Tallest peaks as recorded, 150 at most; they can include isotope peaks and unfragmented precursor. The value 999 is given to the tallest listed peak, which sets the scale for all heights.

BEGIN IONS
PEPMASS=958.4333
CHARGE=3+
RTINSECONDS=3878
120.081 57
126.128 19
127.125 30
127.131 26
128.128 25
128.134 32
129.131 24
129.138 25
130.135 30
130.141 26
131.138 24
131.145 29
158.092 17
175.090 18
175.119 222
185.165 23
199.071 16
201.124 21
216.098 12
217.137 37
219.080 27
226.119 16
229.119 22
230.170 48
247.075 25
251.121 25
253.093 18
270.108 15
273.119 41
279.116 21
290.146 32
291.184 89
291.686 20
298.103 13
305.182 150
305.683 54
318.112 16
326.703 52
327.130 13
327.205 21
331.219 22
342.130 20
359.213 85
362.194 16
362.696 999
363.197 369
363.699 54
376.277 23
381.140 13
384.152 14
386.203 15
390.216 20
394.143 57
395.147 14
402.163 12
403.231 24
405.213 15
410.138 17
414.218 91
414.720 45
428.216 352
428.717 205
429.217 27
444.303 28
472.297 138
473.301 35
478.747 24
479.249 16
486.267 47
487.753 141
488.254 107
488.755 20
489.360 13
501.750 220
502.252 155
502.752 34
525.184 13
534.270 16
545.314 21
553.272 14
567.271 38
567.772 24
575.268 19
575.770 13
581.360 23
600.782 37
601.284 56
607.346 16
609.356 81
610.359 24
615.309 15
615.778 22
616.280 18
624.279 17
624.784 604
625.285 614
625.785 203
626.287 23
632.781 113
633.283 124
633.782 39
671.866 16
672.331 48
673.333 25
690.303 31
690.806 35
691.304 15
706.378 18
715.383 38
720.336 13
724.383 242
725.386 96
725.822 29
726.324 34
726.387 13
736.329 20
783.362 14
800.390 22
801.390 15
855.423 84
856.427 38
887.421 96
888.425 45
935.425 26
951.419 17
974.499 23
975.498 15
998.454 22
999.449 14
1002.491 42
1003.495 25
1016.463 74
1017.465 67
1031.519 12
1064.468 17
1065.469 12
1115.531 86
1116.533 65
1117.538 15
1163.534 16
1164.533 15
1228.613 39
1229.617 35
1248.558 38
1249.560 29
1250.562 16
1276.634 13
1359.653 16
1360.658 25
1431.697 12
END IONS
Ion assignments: 175.119 = y1; 290.146 = y2; 403.231 = y3; 534.270 = y4; 720.336 = y6; 935.425 = y8; 1064.468 = y9; 1163.534 = y10; 359.213 = b1; 472.297 = b2; 609.356 = b3; 305.182 = b3²⁺; 724.383 = b4; 362.696 = b4²⁺; 855.423 = b5; 428.216 = b5²⁺; 1002.491 = b6; 501.750 = b6²⁺; 567.271 = b7²⁺; 1248.558 = b8; 624.784 = b8²⁺; 690.303 = b9²⁺; 725.822 = b10²⁺; 158.092 = y1-NH3; 273.119 = y2-NH3; 386.203 = y3-NH3; 1359.653 = y12-CH4SO; 706.378 = b4-H2O; 1115.531 = b7-H2O; 615.778 = b8-H2O²⁺; 331.219 = a1; 444.303 = a2; 581.360 = a3; 974.499 = a6; 201.124 = int VE-CO; 216.098 = int SQ; 219.080 = int AM[Oxidation]; 229.119 = int VE; 247.075 = int DM; 251.121 = int MF-CO; 253.093 = int HD; 279.116 = int MF; 318.112 = int DMA; 394.143 = int DMF; 402.163 = int ESQG; 525.184 = int DMFM; 120.081 = immonium F; 230.170 = tag ion; 126.128 = tag reporter; 127.125 = tag reporter; 127.131 = tag reporter; 128.128 = tag reporter; 128.134 = tag reporter; 129.131 = tag reporter; 129.138 = tag reporter; 130.135 = tag reporter; 130.141 = tag reporter; 131.138 = tag reporter; 131.145 = tag reporter; 305.683 = b3²⁺ isotope; 363.197 = b4²⁺ isotope; 363.699 = b4²⁺ 2nd isotope; 395.147 = int DMF isotope; 428.717 = b5²⁺ isotope; 429.217 = b5²⁺ 2nd isotope; 473.301 = b2 isotope; 502.252 = b6²⁺ isotope; 502.752 = b6²⁺ 2nd isotope; 567.772 = b7²⁺ isotope; 610.359 = b3 isotope; 616.280 = b8-H2O²⁺ isotope; 625.285 = b8²⁺ isotope; 625.785 = b8²⁺ 2nd isotope; 626.287 = b8²⁺ 3rd isotope; 690.806 = b9²⁺ isotope; 691.304 = b9²⁺ 2nd isotope; 725.386 = b4 isotope; 726.324 = b10²⁺ isotope; 726.387 = b4 2nd isotope; 856.427 = b5 isotope; 975.498 = a6 isotope; 1003.495 = b6 isotope; 1065.469 = y9 isotope; 1116.533 = b7-H2O isotope; 1117.538 = b7-H2O 2nd isotope; 1164.533 = y10 isotope; 1249.560 = b8 isotope; 1250.562 = b8 2nd isotope; 1360.658 = y12-CH4SO isotope
Peptide call: [TMT6plex]-ELHDMFMDMAM[Oxidation]LVESQGEMIDR, 0.98
Mods: a TMT 6/10/11-plex tag on the N-terminus and oxidation on M11
Elemental formula: C117[13C]4H194N29[15N]O40S5
Mass error: +0.1 ppm
Explained intensity: 76%
Cleavages seen: 18 of 21
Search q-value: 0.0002
From protein: Syntaxin-1A (Stx1a, P32851)
Location: 211-232
Protein's organism: Rattus norvegicus
Stretches of unproven order: M11-L12, S15-Q16, G17-E18

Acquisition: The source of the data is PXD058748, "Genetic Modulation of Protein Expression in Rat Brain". Origin (species): Rattus norvegicus. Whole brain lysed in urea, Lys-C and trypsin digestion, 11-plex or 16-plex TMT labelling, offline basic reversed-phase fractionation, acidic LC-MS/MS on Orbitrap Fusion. Conditions of this sample: material: whole brain. The digest was prepared with trypsin. Data were collected with HCD fragmentation on Orbitrap Fusion.